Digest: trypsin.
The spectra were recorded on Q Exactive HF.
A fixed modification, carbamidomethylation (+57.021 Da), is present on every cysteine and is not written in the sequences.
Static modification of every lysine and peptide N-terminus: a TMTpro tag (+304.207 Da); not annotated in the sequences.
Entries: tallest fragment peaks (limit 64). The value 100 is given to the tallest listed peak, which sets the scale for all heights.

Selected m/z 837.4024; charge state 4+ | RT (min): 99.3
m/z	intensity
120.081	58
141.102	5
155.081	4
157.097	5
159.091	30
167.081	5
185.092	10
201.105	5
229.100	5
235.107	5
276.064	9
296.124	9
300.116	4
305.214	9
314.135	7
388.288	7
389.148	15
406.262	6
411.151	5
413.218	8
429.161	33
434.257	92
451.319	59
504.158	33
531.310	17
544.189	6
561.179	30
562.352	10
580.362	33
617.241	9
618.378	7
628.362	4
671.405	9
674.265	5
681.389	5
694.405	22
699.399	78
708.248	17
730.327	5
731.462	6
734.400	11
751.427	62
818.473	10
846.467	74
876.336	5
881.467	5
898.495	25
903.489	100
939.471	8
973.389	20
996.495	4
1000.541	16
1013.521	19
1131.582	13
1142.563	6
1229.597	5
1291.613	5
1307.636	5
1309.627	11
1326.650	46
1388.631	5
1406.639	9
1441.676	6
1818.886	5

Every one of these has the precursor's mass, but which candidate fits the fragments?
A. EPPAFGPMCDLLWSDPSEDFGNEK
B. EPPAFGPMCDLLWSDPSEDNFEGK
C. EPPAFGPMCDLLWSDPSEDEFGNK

A (EPPAFGPMCDLLWSDPSEDFGNEK). b and y ions matched to peaks: 21 for A, 18 for B and 18 for C.

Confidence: confident
Peak labels:
451.319,y1
580.362,y2
694.405,y3
751.427,y4
898.495,y5
1013.521,y6
1142.563,y7
1229.597,y8
1326.650,y9
1441.676,y10
434.257,b1
531.310,b2
628.362,b3
699.399,b4
846.467,b5
903.489,b6
1000.541,b7
1131.582,b8
1291.613,b9
1406.639,b10
1818.886,b13
562.352,y2-H2O
734.400,y4-NH3
881.467,y5-NH3
996.495,y6-NH3
1309.627,y9-NH3
681.389,b4-H2O
1388.631,b10-H2O
406.262,a1
671.405,a4
818.473,a5
155.081,internal-GP
157.097,internal-PS-CO
167.081,internal-PS-H2O
185.092,internal-PS
201.105,internal-PM-CO
229.100,internal-PM
276.064,internal-CD
296.124,internal-PSE-H2O
314.135,internal-PSE
389.148,internal-CDL
413.218,internal-PPAF
429.161,internal-DPSE
504.158,internal-PMCD
617.241,internal-PMCDL
730.327,internal-PMCDLL
120.081,imm F
159.091,imm W
305.214,whole tag